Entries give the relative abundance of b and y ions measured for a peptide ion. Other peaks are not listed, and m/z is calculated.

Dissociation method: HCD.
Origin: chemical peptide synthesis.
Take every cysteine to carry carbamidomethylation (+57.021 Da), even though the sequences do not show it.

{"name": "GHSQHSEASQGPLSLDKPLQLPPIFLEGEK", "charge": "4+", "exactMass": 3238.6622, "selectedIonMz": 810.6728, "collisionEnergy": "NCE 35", "m_z": [147.113, 167.092, 195.088, 274.122, 276.155, 282.120, 317.638, 333.177, 382.160, 410.178, 417.678, 461.194, 462.219, 466.758, 515.284, 525.223, 547.237, 553.734, 575.304, 602.260, 634.269, 702.319, 722.372, 763.312, 834.349, 835.456, 932.509, 1029.562, 1049.439, 1067.612, 1106.461, 1142.646, 1383.788, 1480.841], "RelativeIntensity": [144, 113, 355, 42, 27, 67, 89, 177, 168, 78, 155, 90, 143, 108, 300, 52, 146, 135, 180, 42, 80, 44, 287, 109, 151, 58, 387, 999, 83, 20, 121, 94, 22, 114], "assignment": ["y_1", "y_3++", "b_2", "b_5++", "y_2", "b_3", "b_6++", "y_3", "b_7++", "b_4", "b_8++", "b_9++", "y_4", "y_8++", "y_9++", "b_10++", "b_5", "b_11++", "y_5", "b_12++", "b_6", "b_14++", "y_6", "b_7", "b_8", "y_7", "y_8", "y_9", "b_10", "y_19++", "b_11", "y_10", "y_12", "y_13"]}

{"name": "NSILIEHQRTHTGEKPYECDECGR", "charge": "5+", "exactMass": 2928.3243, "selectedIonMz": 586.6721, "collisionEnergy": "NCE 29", "m_z": [175.119, 202.082, 232.140, 315.166, 392.171, 398.639, 521.214, 593.219, 636.241, 665.620, 708.306, 750.298, 753.992, 796.271, 797.006, 800.822, 834.701, 872.396, 1185.430], "RelativeIntensity": [110, 951, 354, 459, 939, 189, 617, 355, 431, 227, 766, 300, 744, 394, 790, 284, 999, 397, 173], "assignment": ["y_1", "b_2", "y_2", "b_3", "y_3", "y_6++", "y_4", "y_9++", "y_5", "y_16+++", "y_17+++", "y_12++", "y_18+++", "y_6", "y_19+++", "y_13++", "y_20+++", "y_21+++", "y_9"]}

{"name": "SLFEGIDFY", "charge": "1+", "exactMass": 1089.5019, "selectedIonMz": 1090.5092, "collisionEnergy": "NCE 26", "m_z": [182.081, 201.123, 329.150, 348.192, 444.177, 477.234, 534.256, 557.261, 614.282, 647.340, 743.325, 762.367, 890.393, 909.435], "RelativeIntensity": [20, 135, 191, 337, 126, 367, 999, 66, 183, 722, 299, 876, 360, 531], "assignment": ["y_1", "b_2", "y_2", "b_3", "y_3", "b_4", "b_5", "y_4", "y_5", "b_6", "y_6", "b_7", "y_7", "b_8"]}

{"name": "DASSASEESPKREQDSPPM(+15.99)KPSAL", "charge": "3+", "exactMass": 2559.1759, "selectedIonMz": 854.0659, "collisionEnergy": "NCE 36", "m_z": [132.102, 187.071, 203.139, 274.103, 290.171, 361.135, 380.207, 387.224, 428.733, 432.173, 515.319, 519.205, 623.289, 648.247, 662.354, 687.810, 736.364, 759.407, 777.290, 809.353, 848.938, 852.869, 856.460, 892.454, 901.395, 943.492, 956.975, 1021.497, 1023.439, 1058.519, 1065.013, 1087.487, 1100.531, 1144.047, 1187.563], "RelativeIntensity": [63, 999, 100, 391, 96, 94, 19, 913, 97, 102, 200, 36, 18, 15, 26, 10, 43, 106, 22, 96, 76, 16, 190, 91, 21, 138, 63, 61, 21, 32, 138, 37, 70, 55, 89], "assignment": ["y_1", "b_2", "y_2", "b_3", "y_3", "b_4", "y_7++", "y_4", "y_8++", "b_5", "y_5", "b_6", "b_12++", "b_7", "y_6", "b_13++", "y_13++", "y_7", "b_8", "b_15++", "y_15++", "b_16++", "y_8", "y_16++", "b_17++", "y_9", "y_17++", "y_18++", "b_19++", "y_10", "y_19++", "b_20++", "y_20++", "y_21++", "y_22++"]}

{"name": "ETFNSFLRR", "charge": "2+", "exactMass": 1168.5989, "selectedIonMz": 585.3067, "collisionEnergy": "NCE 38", "m_z": [175.119, 231.098, 296.190, 331.220, 339.706, 378.166, 396.727, 444.304, 470.262, 492.209, 520.785, 579.241, 591.373, 678.405, 792.448, 939.516, 995.495], "RelativeIntensity": [999, 273, 48, 43, 101, 17, 103, 52, 292, 25, 478, 35, 64, 131, 142, 84, 153], "assignment": ["y_1", "b_2", "y_4++", "y_2", "y_5++", "b_3", "y_6++", "y_3", "y_7++", "b_4", "y_8++", "b_5", "y_4", "y_5", "y_6", "y_7", "b_8"]}

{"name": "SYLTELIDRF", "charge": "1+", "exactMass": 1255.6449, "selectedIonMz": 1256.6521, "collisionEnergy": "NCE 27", "m_z": [251.103, 322.187, 364.187, 437.214, 465.234, 550.298, 594.277, 663.382, 707.361, 792.425, 820.445, 893.473, 935.472, 1006.557, 1091.573], "RelativeIntensity": [23, 999, 28, 32, 23, 25, 83, 288, 161, 33, 59, 30, 22, 27, 234], "assignment": ["b_2", "y_2", "b_3", "y_3", "b_4", "y_4", "b_5", "y_5", "b_6", "y_6", "b_7", "y_7", "b_8", "y_8", "b_9"]}

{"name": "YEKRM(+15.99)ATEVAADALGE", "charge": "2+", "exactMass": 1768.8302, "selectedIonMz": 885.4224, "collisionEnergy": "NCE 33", "m_z": [148.060, 205.082, 293.113, 318.166, 389.203, 504.230, 513.240, 562.774, 577.309, 598.292, 633.811, 646.304, 691.324, 724.345, 726.843, 783.385, 795.382, 811.896, 896.429, 1025.472, 1124.541, 1195.578, 1266.615, 1381.642, 1452.679], "RelativeIntensity": [157, 292, 128, 166, 40, 63, 203, 316, 50, 359, 247, 39, 999, 20, 344, 58, 48, 23, 46, 148, 126, 92, 55, 68, 60], "assignment": ["y_1", "y_2", "b_2", "y_3", "y_4", "y_5", "b_8++", "b_9++", "b_4", "b_10++", "b_11++", "y_7", "b_12++", "b_5", "b_13++", "b_14++", "b_6", "b_15++", "b_7", "b_8", "b_9", "b_10", "b_11", "b_12", "b_13"]}

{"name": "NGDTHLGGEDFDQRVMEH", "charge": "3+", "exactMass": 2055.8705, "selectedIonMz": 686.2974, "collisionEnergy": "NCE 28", "m_z": [156.077, 172.072, 285.119, 287.099, 388.146, 400.198, 416.160, 525.205, 531.245, 588.759, 638.289, 681.791, 695.311, 710.302, 766.844, 771.832, 799.388, 835.373, 885.897, 886.886, 951.408, 996.402, 1258.497], "RelativeIntensity": [999, 67, 76, 46, 51, 371, 52, 157, 170, 40, 159, 39, 25, 273, 154, 35, 67, 67, 30, 45, 74, 59, 54], "assignment": ["y_1", "b_2", "y_2", "b_3", "b_4", "y_6++", "y_3", "b_5", "y_8++", "y_9++", "b_6", "y_11++", "b_7", "y_12++", "y_13++", "b_14++", "y_6", "y_14++", "y_15++", "b_16++", "b_17++", "b_10", "b_12"]}